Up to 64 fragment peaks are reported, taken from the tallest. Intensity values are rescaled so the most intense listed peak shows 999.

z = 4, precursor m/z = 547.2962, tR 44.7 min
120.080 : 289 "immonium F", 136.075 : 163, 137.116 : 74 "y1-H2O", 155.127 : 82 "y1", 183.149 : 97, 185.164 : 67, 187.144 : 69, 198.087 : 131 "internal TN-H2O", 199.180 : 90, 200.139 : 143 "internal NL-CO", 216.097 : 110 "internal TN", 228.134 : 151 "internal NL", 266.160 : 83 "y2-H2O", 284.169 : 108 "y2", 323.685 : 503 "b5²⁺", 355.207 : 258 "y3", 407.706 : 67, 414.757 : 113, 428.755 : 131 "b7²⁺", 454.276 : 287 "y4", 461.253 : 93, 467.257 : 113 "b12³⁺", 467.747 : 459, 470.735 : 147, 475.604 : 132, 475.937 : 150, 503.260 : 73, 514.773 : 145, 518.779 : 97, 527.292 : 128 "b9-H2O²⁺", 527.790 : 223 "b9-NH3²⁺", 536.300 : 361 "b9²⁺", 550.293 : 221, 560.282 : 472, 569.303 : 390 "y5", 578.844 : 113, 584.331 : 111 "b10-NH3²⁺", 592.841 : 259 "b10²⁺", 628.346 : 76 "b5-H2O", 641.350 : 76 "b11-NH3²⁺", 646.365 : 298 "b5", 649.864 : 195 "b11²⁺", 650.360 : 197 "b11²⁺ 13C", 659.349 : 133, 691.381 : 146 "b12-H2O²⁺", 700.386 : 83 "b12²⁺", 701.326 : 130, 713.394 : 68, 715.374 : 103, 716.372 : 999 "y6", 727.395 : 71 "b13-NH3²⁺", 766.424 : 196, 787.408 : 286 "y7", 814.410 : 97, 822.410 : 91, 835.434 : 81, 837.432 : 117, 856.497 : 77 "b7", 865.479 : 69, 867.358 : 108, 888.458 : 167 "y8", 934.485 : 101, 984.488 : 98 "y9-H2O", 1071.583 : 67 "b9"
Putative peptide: LR[Label:13C(6)15N(4)]K[Label:13C(6)15N(2)]DDPLTNLNTAFDVAEK[Label:13C(6)15N(2)] - 99%
Modified residues: a heavy SILAC label on R2, a heavy SILAC label on K3 and a heavy SILAC label on K19
Chemical formula: C76[13C]18H154N18[15N]8O32
Calculated monoisotopic mass: 2185.1589 Da
Protein: Alpha-actinin-1 (ACTN1, P12814)
Position in protein: 196-214
Observed mass: 2185.156 Da
Residues whose order the peaks leave open: L1-D5, P6-L7, T8-N9

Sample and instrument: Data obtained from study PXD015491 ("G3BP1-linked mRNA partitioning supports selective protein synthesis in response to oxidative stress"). The sample material stems from Homo sapiens. SILAC (13C6-Arg, D4-Lys); APEX-G3BP1 or empty-vector APEX biotin-tyramide/H2O2 proximity labelling; streptavidin bead pull-down; light and heavy pull-downs mixed; Orbitrap Fusion Lumos LC-MS/MS. Recorded for this sample: strain: PC-3; material: cells; extract: streptavidin pull-down of APEX-biotinylated proteins; silac mix: light empty-vector APEX control and heavy APEX-G3BP1. Protein digestion was performed with trypsin. Measured on Orbitrap Fusion Lumos (HCD).